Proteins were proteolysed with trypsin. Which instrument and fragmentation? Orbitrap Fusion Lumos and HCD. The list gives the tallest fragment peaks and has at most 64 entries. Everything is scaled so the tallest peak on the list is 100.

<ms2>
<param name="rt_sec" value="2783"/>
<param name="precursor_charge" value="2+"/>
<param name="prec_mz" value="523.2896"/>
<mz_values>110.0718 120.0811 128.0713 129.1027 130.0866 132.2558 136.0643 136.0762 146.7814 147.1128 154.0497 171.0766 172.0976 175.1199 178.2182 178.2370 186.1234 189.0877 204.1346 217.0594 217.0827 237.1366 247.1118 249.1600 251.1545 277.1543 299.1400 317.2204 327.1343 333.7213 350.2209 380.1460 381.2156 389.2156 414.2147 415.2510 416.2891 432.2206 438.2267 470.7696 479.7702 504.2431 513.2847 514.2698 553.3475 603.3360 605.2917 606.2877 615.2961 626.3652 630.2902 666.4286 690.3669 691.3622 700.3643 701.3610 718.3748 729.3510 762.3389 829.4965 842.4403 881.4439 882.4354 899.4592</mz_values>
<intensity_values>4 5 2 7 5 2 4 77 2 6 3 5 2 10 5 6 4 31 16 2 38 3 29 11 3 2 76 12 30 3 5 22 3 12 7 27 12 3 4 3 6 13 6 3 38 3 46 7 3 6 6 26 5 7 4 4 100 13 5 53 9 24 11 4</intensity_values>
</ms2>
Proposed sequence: SEYIHVLGK (prob. 0.99)
Mods: none | Calculated monoisotopic mass: 1044.5604 Da | Precursor error: +4.1 ppm | Explained intensity: 53% | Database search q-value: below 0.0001 | Observed mass: 1044.565 Da | Order taken from the database: none
Fragment assignments: 147.1128 y1; 204.1346 y2; 317.2204 y3; 416.2891 y4; 553.3475 y5; 666.4286 y6; 333.7213 y6^2+; 829.4965 y7; 415.2510 y7^2+; 479.7702 y8^2+; 217.0827 b2; 380.1460 b3; 630.2902 b5; 729.3510 b6; 842.4403 b7; 899.4592 b8; 129.1027 y1-H2O; 130.0866 y1-NH3; 186.1234 y2-H2O; 470.7696 y8-H2O^2+; 881.4439 b8-H2O; 189.0877 a2; 701.3610 a6; 237.1366 internal HV; 249.1600 internal YI-CO; 277.1543 internal YI; 350.2209 internal IHV; 414.2147 internal YIH; 513.2847 internal YIHV; 110.0718 H immonium; 136.0762 Y immonium